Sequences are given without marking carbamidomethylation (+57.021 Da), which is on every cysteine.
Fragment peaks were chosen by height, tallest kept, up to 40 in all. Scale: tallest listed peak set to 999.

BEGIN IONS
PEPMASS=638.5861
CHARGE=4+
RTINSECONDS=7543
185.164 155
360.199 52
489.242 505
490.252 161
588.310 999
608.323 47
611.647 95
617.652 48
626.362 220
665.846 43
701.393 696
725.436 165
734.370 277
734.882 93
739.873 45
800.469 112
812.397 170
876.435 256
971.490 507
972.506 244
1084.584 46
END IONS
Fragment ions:
360.199 → y3
489.242 → y4
588.310 → y5
701.393 → y6
800.469 → y7
665.846 → y12(2+)
734.370 → y13(2+)
626.362 → b6
725.436 → b7
971.490 → b9
1084.584 → b10
812.397 → b15(2+)
876.435 → b16(2+)
617.652 → b17(3+)
Best candidate: LRGEVAVMDIHDETGKVIVEQGR (confident)
Molecular formula: C108H183N33O36S; Theoretical neutral mass: 2550.3224 Da; Error: -2.8 ppm; Explained intensity: 83%; Cleavages seen: 11 of 22; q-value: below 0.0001; Neutral mass: 2550.315 Da; Order taken from the database: L1-A6, M8-D9, D12-G15, Q21-R23

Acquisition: The biological material was derived from Pseudomonas putida KT2440. Sample details: strain: PaW85 (KT2440 isogenic); material: whole cells; genotype: rluA deletion; medium: M9 glucose + casamino acids; time: mid-log phase. The proteins were cleaved with trypsin. Instrument for these spectra: LTQ Orbitrap XL.